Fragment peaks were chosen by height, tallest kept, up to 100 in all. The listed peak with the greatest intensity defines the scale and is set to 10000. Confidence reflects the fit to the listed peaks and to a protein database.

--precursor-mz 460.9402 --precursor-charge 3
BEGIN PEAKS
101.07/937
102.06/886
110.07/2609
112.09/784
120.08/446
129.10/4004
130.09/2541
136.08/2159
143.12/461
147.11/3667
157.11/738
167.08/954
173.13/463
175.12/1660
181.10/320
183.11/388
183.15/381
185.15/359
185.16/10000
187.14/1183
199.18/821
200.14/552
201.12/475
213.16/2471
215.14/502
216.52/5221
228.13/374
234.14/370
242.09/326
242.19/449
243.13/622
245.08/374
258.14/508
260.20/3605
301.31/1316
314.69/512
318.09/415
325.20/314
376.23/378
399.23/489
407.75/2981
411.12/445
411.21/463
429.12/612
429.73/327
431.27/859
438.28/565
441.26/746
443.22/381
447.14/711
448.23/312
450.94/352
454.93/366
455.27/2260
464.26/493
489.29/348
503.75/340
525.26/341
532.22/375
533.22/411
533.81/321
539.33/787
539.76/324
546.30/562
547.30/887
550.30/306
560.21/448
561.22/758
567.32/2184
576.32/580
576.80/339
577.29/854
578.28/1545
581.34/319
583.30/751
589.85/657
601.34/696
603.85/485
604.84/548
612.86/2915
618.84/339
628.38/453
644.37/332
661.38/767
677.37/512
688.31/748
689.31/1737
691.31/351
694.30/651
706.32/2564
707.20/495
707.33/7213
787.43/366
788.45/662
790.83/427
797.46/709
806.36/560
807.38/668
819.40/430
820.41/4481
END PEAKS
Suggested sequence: RPALEPVRSSLR
Reliability: very strong
Chemical formula: C59H105N21O17
Theoretical neutral mass: 1379.7997 Da
Explained intensity: 18%
Bonds covered: 6 of 11
Protein match: ARF GTPase-activating protein GIT1 (Git1, Q68FF6)
Species: Mus musculus
Measured neutral mass: 1379.799 Da
Assigned peaks:
| m/z | ion |
|---|---|
| 102.06 | imm E |
| 112.09 | imm R-NH3 |
| 157.11 | y1-H2O+ |
| 175.12 | y1+ |
| 325.20 | b3+ |
| 399.23 | y7-NH3++ |
| 407.75 | y7++ |
| 438.28 | b4+ |
| 454.93 | prec-H2O+++ |
| 455.27 | prec-NH3+++ |
| 539.33 | a5+ |
| 547.30 | b10++ |
| 550.30 | b5-NH3+ |
| 567.32 | b5+ |
| 601.34 | y5-NH3+ |
| 603.85 | b11++ |
| 612.86 | y11++ |
| 797.46 | y7-NH3+ |

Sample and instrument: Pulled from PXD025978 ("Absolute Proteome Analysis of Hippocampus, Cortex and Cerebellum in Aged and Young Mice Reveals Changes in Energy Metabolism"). The sample was taken from Mus musculus. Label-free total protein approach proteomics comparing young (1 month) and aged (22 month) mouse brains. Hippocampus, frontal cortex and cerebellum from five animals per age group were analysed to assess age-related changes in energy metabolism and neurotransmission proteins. Experimental condition: strain: C57BL/10J; extract: SDS lysate, MED FASP LysC and trypsin digest. The digesting enzyme was trypsin. Mass spectrometer Q Exactive HF, fragmentation HCD.